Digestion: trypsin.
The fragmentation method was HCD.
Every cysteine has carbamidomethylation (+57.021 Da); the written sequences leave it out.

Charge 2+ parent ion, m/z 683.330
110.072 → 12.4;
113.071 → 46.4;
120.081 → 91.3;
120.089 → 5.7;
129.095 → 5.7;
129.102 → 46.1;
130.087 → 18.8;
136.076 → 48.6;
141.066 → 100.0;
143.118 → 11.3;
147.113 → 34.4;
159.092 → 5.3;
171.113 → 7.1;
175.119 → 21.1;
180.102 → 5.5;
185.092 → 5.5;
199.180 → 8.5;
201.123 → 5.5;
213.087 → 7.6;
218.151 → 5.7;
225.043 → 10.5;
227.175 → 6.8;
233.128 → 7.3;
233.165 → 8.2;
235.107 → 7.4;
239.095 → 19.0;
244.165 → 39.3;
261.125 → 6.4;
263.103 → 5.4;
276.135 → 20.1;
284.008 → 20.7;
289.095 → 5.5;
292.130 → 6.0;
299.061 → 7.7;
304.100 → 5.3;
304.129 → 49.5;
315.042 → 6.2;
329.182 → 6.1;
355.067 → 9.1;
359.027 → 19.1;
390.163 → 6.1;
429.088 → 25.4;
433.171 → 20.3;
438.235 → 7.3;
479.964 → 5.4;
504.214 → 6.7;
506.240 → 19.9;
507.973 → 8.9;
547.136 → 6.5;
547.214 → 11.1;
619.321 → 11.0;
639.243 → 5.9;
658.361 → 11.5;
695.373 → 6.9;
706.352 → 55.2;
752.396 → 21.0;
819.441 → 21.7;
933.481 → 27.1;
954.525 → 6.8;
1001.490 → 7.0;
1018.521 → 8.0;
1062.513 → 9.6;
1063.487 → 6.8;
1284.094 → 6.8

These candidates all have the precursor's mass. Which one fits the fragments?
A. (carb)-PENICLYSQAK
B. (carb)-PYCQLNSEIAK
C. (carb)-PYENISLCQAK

C - (carb)-PYENISLCQAK.

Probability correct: 99%
Ions assigned:
113.07: a(1)
129.10: y(1)-H2O
130.09: y(1)-NH3
136.08: immonium Y
141.07: b(1)
147.11: y(1)
201.12: y(2)-NH3
218.15: y(2)
276.14: a(2)
289.10: internal CQ
304.13: b(2)
329.18: y(3)-NH3
433.17: b(3)
506.24: y(4)
547.21: b(4)
619.32: y(5)
706.35: y(6)
819.44: y(7)
933.48: y(8)
1062.51: y(9)